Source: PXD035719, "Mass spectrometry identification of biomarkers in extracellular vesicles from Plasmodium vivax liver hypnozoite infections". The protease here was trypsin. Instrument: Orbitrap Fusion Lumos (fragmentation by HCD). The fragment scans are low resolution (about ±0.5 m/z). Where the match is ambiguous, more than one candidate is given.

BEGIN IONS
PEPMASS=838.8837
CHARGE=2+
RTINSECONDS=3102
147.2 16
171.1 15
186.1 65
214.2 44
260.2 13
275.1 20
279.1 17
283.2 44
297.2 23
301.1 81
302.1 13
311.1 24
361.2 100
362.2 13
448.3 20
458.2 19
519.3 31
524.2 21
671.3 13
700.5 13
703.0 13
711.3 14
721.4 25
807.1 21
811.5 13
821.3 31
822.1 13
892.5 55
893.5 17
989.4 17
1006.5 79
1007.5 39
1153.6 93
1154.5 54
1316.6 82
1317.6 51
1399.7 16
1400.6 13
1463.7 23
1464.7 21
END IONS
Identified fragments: {"361.2": "b3+ or y3+", "1153.6": "y11+", "1316.6": "y12+", "1006.5": "y10+", "186.1": "a2+", "892.5": "y9+", "1154.5": "y11+ 13C", "1317.6": "y12+ 13C", "214.2": "b2+", "1007.5": "y10+ 13C", "519.3": "y5+", "721.4": "y7+", "1463.7": "y13+", "524.2": "b4+", "1464.7": "y13+ 13C", "448.3": "y4+", "893.5": "y9+ 13C", "989.4": "y10-NH3+", "147.2": "y1+", "1399.7": "b13-H2O+", "1400.6": "b13-H2O+ 13C", "671.3": "b5+", "260.2": "y2+"}
Ranked matches:
1) NVM(ox)YFNGNSDASTIK, confident, 99%
Molecular formula: C71H109N19O26S | Precursor mass error: +1.0 ppm | Intensity explained: 70% | Bond coverage: 10 of 14 | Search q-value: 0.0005 | Precursor neutral mass: 1675.753 Da | Residues whose order the peaks leave open: N1-V2, G7-N8, S9-D10, S12-T13